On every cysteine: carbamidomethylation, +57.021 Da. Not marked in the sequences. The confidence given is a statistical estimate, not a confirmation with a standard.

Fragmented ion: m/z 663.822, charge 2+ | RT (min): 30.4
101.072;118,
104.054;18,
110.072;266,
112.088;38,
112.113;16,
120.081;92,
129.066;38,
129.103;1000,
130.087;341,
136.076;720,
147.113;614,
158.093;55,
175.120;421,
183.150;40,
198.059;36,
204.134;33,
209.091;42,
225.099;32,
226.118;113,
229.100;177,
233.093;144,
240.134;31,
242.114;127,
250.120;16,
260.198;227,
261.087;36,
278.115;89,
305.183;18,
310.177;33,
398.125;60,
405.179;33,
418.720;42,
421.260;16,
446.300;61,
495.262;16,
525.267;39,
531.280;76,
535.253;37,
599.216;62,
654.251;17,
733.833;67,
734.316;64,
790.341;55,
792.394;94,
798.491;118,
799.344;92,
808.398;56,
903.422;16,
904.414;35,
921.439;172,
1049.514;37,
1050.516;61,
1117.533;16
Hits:
  YNKECADSVIK, 99%
Share of listed intensity explained: 56%
Cleavages seen: 6 of 10
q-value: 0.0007
Precursor neutral mass: 1325.629 Da
Order not shown by the fragments: Y1-N2, C5-D7, S8-V9
Annotation:
m/z 129.103: y1-H2O
m/z 130.087: y1-NH3
m/z 136.076: immonium Y
m/z 147.113: y1
m/z 250.120: a2
m/z 260.198: y2
m/z 261.087: b2-NH3
m/z 278.115: b2
m/z 446.300: y4
m/z 525.267: y9²⁺
m/z 535.253: b4
m/z 792.394: y7
m/z 903.422: y8-H2O
m/z 904.414: y8-NH3
m/z 921.439: y8

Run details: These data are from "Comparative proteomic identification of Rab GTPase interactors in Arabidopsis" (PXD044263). Sample organism: Arabidopsis thaliana. Sample details: strain: Col-0; material: roots; treatment: naphthyl acetic acid; dose: 5 µM; time: 3 days after treatment (17 days growth); medium: 0.3x Murashige and Skoog, 1% sucrose, liquid; extract: anti-GFP co-immunoprecipitation of crosslinked microsomes. The digesting enzyme was trypsin. Instrument | Q Exactive.